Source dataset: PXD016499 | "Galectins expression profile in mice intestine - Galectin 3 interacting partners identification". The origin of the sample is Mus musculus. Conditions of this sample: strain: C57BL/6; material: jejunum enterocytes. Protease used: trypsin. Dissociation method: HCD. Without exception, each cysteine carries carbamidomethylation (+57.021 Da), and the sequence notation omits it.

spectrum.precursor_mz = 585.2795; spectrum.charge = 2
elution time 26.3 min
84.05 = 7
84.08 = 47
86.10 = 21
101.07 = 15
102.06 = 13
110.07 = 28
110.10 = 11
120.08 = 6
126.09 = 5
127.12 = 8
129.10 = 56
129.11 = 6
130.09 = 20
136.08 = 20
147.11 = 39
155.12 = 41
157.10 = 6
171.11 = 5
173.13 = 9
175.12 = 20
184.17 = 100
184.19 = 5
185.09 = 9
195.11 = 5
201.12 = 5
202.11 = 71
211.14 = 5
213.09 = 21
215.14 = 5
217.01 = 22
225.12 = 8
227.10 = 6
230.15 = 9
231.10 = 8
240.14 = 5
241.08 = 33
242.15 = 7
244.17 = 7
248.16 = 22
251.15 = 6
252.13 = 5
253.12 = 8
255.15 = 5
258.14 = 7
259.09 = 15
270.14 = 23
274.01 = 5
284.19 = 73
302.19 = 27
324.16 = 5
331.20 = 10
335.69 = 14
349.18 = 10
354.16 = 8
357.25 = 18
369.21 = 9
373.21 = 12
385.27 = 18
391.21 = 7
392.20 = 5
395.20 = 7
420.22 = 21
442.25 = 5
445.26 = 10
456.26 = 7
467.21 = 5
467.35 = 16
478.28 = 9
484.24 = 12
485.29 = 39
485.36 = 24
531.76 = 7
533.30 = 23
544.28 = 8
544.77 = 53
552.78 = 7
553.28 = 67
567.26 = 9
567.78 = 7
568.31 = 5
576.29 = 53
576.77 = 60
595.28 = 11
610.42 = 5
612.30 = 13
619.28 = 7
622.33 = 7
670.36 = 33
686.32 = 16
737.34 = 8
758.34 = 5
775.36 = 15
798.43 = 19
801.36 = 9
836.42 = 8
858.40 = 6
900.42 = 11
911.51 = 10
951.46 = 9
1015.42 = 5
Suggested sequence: (+26)-KDVDGAYM(ox)TK
Posterior probability: 85%
Modified residues: an acetaldehyde adduct on the N-terminus and oxidation on M8
Error: +0.9 ppm
Intensity explained: 34%
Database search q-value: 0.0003
Protein match: Keratin, type II cytoskeletal 1 (KRT1, P04264)
Observed mass: 1168.544 Da
Annotation: 84.08 immonium K-NH3, 127.12 a1, 129.10 y1-H2O, 130.09 y1-NH3, 136.08 immonium Y, 147.11 y1, 155.12 b1, 230.15 y2-H2O, 242.15 a2, 248.16 y2, 252.13 b2-H2O, 253.12 b2-NH3, 270.14 b2, 331.20 y3-CH4SO, 369.21 b3, 395.20 y3, 467.21 b4-NH3, 484.24 b4, 553.28 p-CH4SO++, 576.77 p-NH3++, 595.28 b6-NH3, 612.30 b6, 686.32 y6, 758.34 b7-NH3, 775.36 b7, 801.36 y7, 836.42 y8-CH4SO, 900.42 y8